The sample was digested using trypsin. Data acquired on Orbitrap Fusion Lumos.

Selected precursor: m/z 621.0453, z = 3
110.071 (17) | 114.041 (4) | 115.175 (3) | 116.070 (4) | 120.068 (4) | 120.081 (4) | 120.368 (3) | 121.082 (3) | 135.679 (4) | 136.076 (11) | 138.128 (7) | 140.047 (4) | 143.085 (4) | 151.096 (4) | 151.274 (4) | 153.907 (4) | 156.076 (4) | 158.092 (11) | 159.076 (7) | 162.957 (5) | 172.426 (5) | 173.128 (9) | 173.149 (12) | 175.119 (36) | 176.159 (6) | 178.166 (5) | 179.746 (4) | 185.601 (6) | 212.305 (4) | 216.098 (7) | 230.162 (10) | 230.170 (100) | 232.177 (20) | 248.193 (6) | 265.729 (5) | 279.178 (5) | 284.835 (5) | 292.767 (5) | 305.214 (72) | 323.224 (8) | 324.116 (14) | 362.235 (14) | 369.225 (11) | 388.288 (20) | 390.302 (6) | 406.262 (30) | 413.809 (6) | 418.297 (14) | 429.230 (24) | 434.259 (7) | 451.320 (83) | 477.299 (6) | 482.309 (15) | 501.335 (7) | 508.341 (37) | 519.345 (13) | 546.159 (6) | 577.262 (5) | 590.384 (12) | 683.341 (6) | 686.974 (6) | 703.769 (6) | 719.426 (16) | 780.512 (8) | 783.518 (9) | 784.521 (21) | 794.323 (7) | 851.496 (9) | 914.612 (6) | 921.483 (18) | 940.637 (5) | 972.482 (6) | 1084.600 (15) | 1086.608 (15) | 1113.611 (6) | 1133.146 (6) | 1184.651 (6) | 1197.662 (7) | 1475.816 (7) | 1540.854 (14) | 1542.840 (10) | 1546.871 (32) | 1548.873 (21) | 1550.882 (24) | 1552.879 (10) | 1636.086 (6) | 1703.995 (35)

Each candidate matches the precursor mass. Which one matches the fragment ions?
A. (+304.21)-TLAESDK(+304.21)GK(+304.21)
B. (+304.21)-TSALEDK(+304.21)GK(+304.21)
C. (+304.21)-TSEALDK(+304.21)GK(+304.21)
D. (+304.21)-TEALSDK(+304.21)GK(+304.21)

A ((+304.21)-TLAESDK(+304.21)GK(+304.21)).

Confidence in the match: almost certain
Peaks accounted for: 305.214 (intact tag), 406.262 (b1), 451.320 (y1), 501.335 (b2-H2O), 508.341 (y2), 519.345 (b2), 590.384 (b3), 719.426 (b4), 921.483 (b6), 940.637 (y3)